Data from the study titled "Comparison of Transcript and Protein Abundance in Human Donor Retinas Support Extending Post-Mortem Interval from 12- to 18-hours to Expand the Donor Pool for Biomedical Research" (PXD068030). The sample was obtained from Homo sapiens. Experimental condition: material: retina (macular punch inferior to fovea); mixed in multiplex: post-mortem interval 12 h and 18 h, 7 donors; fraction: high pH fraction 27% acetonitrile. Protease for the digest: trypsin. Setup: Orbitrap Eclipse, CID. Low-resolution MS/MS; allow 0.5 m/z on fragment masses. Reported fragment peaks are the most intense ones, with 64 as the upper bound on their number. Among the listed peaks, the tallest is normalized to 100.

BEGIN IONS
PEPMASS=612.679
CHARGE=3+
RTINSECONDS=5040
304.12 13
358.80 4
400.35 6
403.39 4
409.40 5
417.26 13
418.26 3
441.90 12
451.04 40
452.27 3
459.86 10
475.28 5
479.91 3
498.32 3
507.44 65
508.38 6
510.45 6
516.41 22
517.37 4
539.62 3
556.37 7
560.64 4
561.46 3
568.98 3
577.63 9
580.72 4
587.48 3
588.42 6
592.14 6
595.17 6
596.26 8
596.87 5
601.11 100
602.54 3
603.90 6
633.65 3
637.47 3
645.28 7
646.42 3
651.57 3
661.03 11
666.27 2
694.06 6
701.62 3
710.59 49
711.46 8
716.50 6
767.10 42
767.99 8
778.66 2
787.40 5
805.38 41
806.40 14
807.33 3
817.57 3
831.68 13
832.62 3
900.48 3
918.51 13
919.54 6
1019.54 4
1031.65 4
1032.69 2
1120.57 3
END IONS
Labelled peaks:
y2 +ER 304.12
y3 +L 417.26
y5 +EV 645.28
y6 +C(cam) 805.38
y6++ 403.39
y7 +I 918.51
y8 +T 1019.54
y8++ 510.45
y9 +T 1120.57
b2 +(tmtpro)-VA 475.28
b3 +L 588.42
b4 +Q 716.50
b5 +T 817.57
b7 +TI 1031.65
b9++ +C(cam)E 661.03
b10++ +V 710.59
b11++ +L 767.10
b12++ +E 831.68
y4-H2O 498.32
y6-H2O 787.40
b7-H2O++ 507.44
b6-H2O++ or y7-H2O++ 451.04
y7++ or b6++ 459.86
y4 or b7++ 516.41
y3 iso1 418.26
y5 iso1 646.42
y6 iso1 806.40
y7 iso1 919.54
b7 iso1 1032.69
Candidate: (tmtpro)-VALQTTIC(cam)EVLER [99%]
Share of listed intensity explained: 62%
Backbone bonds with an ion: 11 of 12
Protein: Exopolyphosphatase PRUNE1 (PRUNE1, Q86TP1)
Protein's organism: Homo sapiens
Measured neutral mass: 1835.015 Da
Peptide ends: one end was not made by the enzyme